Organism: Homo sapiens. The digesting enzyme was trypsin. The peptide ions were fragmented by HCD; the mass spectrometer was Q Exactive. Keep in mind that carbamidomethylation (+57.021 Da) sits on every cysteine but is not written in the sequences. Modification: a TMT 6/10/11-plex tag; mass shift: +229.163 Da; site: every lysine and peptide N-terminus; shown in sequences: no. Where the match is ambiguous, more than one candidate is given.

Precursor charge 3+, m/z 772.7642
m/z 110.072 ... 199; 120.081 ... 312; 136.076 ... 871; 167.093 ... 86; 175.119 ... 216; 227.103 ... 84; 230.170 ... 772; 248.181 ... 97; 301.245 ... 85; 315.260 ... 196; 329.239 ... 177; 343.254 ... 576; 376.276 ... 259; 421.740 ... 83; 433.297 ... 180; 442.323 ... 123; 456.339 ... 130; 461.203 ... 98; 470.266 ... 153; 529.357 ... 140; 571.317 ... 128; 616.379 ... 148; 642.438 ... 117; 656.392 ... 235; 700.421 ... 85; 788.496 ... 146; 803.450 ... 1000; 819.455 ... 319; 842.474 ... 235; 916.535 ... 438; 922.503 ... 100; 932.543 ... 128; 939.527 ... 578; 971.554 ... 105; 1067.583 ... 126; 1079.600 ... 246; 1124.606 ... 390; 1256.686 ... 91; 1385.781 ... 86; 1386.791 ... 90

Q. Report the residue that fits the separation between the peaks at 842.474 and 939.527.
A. For a gap of 97.053, the match is proline (P), with residue mass 97.053.

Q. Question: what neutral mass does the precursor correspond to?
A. M = (m/z − 1.00728) × 3 = 2315.271 Da.

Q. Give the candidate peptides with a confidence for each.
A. IPFTDIYIGGAPPEILQSR
ID confidence: 99%

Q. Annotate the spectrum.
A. 120.081 (F immonium), 136.076 (Y immonium), 175.119 (y1), 227.103 (internal-PE), 230.170 (whole tag), 315.260 (a1), 343.254 (b1), 421.740 (y7++), 461.203 (internal-PFTD), 470.266 (y8++), 616.379 (y5), 803.450 (b5), 842.474 (y7), 916.535 (b6), 922.503 (y8-NH3), 939.527 (y8), 1067.583 (y10), 1079.600 (b7), 1124.606 (y11)

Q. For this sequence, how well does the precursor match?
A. Taking 772.7649 as the calculated m/z, the error equals -0.9 ppm.